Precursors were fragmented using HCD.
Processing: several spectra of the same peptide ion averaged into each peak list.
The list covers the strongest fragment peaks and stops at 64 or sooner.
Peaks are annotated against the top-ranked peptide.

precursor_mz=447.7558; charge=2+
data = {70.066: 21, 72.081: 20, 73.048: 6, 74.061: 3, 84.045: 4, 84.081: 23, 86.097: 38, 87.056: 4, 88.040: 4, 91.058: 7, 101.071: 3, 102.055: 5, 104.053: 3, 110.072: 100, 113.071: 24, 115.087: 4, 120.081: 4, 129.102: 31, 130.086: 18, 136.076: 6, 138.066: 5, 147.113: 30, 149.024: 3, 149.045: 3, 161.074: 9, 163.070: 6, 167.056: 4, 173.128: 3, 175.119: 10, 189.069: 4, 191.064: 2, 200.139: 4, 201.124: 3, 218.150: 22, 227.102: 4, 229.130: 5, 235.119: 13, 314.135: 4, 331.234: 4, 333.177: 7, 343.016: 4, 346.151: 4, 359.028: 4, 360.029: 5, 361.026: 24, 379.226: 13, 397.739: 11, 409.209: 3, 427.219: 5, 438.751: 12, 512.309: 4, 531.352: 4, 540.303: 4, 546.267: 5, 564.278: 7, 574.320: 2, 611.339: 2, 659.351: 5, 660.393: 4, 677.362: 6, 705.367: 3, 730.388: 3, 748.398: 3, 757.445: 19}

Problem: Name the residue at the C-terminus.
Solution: K, lysine.

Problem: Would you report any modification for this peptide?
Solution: No modifications to list.

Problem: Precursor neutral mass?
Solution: 893.497 Da [(m/z − 1.00728) × 2].

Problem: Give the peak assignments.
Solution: y1 147.113 | y2 218.150 | y3 331.234 | y5 531.352 | y6 660.393 | y7 757.445 | y7^2 379.226 | b2 235.119 | b5 564.278 | b6 677.362 | b7 748.398 | y1-H2O 129.102 | y1-NH3 130.086 | y2-H2O 200.139 | y2-NH3 201.124 | b3-H2O 346.151 | b5-H2O 546.267 | b6-H2O 659.351 | b7-H2O 730.388 | precursor-H2O^2 438.751 | internal-PE 227.102 | internal-PES 314.135 | internal-PESL 427.219 | internal-PESLL 540.303 | internal-PESLLA 611.339 | imm(P) 70.066 | imm(E-H2O) 84.045 | imm(K-NH3) 84.081 | imm(L/I) 86.097 | imm(E) 102.055 | imm(H) 110.072

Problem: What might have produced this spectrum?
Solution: HPESLLAK (prob. 0.99)